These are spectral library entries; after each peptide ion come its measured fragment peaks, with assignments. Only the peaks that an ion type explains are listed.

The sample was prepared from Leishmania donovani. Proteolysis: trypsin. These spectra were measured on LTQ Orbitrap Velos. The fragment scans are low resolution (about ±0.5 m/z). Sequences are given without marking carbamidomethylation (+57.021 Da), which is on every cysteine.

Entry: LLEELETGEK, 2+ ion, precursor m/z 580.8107
199.1 38 a2
227.2 31 b2
259.1 5 y2-NH3
333.2 8 y3
338.2 6 b3-H2O
356.2 10 b3
434.2 24 y4
485.3 14 b4
676.4 29 y6
727.4 5 b6
805.4 41 y7
810.4 3 b7-H2O
828.4 3 b7
916.5 10 y8-H2O
934.4 100 y8
1014.4 4 b9
1047.6 10 y9
Confidence in the match: confident

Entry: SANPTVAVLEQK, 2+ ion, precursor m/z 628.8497
257.2 4 y2-H2O
275.1 4 y2
352.2 3 b4-H2O
370.2 2 b4
386.2 18 y3-H2O
404.3 14 y3
499.3 3 y4-H2O
517.3 53 y4
549.8 7 y10²⁺
552.3 31 b6-H2O
570.3 26 b6
641.3 6 b7
687.4 87 y6
688.4 11 y6 13C
722.4 10 b8-H2O
740.5 21 b8
786.5 18 y7
835.5 13 b9-H2O
853.4 9 b9
887.5 18 y8
965.5 2 b10-NH3
966.6 10 y9-H2O
984.5 100 y9
985.6 17 y9 13C
1098.6 14 y10
1110.6 4 b11
1111.4 2 b11 13C
Confidence in the match: confident

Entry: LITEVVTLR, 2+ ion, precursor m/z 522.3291
199.2 43 a2
227.2 55 b2
288.2 10 y2
429.3 15 a4
471.3 10 y4-NH3
488.4 40 y4
556.3 14 b5
587.5 32 y5
817.5 100 y7
Confidence in the match: confident

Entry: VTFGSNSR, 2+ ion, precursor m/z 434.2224
173.1 18 a2
175.1 3 y1
201.1 34 b2
330.0 18 b3-H2O
376.3 6 y3
387.2 5 b4-H2O
463.2 12 y4
474.3 3 b5-H2O
502.3 12 y5-H2O
520.3 35 y5
667.3 100 y6
768.4 10 y7
Confidence in the match: confident